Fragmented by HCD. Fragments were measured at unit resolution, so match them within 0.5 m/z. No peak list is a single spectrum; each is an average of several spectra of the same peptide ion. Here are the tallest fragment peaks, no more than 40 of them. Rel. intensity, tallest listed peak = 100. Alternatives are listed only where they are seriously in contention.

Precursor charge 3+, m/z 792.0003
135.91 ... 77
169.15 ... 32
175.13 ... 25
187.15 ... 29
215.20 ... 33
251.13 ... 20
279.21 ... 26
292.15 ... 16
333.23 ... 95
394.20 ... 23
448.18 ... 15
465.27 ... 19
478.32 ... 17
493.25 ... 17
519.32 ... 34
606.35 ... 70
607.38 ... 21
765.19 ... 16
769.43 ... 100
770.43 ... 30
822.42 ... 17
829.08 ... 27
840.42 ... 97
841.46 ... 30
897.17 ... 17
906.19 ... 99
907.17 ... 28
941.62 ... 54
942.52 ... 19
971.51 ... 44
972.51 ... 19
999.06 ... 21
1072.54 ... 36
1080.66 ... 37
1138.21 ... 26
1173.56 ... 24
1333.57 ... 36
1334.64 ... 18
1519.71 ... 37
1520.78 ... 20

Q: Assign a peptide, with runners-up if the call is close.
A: VDYDAPGHWC[Carbamidomethyl]TTMAYSADGTR (99%)

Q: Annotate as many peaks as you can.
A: 769.43 -> y(7), 906.19 -> y(16)++, 840.42 -> y(8), 333.23 -> y(3), 606.35 -> y(6), 941.62 -> y(17)++, 971.51 -> y(9), 1519.71 -> y(13), 1080.66 -> y(19)++, 1333.57 -> y(12), 1072.54 -> y(10), 519.32 -> y(5), 215.20 -> b(2), 841.46 -> y(8) M+1, 770.43 -> y(7) M+1, 187.15 -> a(2), 829.08 -> y(14)++, 1138.21 -> y(20)++, 175.13 -> y(1), 1173.56 -> y(11), 999.06 -> y(18)++, 607.38 -> y(6) M+1, 1520.78 -> y(13) M+1, 465.27 -> a(4), 972.51 -> y(9) M+1, 1334.64 -> y(12) M+1, 897.17 -> y(16)-H2O++, 822.42 -> y(8)-H2O, 493.25 -> b(4), 448.18 -> y(4)